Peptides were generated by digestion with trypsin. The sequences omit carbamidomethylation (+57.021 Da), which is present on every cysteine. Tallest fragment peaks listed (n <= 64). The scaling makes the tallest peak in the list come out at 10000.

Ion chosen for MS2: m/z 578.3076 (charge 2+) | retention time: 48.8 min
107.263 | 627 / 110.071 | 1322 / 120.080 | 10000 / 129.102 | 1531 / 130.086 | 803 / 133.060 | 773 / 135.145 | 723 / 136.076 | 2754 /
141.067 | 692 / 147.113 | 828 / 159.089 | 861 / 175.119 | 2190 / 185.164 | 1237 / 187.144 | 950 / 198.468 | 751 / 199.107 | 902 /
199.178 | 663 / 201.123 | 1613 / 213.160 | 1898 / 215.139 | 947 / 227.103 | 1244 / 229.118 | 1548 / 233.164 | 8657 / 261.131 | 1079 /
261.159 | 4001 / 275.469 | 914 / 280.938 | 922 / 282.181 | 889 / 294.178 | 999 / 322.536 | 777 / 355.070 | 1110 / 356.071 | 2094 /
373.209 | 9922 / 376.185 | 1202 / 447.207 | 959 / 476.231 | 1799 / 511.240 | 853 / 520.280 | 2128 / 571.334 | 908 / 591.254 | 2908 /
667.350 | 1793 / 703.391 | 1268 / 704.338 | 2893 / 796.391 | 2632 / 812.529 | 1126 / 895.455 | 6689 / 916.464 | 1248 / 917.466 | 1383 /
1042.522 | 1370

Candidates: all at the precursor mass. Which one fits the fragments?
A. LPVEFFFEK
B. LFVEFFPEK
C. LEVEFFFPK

The answer is B, LFVEFFPEK. Matched ions (b and y): 2 for A, 8 for B and 2 for C.

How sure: high
Fragment matches: 120.080 is immonium F, 129.102 is y1-H2O, 130.086 is y1-NH3, 147.113 is y1, 199.107 is int. PE-CO, 201.123 is int. VE-CO, 227.103 is int. PE, 229.118 is int. VE, 233.164 is a2, 261.159 is b2, 373.209 is y3, 376.185 is int. FVE, 520.280 is y4, 667.350 is y5, 796.391 is y6, 895.455 is y7, 1042.522 is y8